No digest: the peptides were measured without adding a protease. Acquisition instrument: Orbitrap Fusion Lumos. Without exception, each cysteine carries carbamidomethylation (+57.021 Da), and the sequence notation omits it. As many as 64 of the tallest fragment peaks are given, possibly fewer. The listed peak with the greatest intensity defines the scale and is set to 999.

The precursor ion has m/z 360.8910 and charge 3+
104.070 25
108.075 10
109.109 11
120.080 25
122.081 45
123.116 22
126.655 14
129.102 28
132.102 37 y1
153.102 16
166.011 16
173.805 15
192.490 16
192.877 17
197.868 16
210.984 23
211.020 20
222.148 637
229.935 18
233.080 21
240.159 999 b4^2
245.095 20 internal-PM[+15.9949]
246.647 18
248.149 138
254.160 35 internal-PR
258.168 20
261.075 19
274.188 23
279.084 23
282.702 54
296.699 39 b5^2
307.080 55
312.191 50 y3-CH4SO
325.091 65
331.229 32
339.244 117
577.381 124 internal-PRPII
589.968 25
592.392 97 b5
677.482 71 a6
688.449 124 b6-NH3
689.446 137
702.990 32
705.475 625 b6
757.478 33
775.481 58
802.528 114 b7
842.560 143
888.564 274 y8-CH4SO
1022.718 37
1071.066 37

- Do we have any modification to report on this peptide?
  Yes, namely oxidation on M8.

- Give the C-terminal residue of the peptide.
  L/I, that is, leucine or isoleucine.

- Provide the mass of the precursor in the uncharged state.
  By the relation M = (m/z − 1.00728) × 3, M is 1079.651 Da.

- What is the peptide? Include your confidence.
  KPRPIIPM[+15.9949]L, 99%

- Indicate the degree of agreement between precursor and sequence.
  The expected m/z is 360.8915, making the error -1.2 ppm.

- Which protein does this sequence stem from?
  Lysine-specific demethylase 4B (KDM4B, O94953), residues 521 to 529.

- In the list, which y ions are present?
  y1.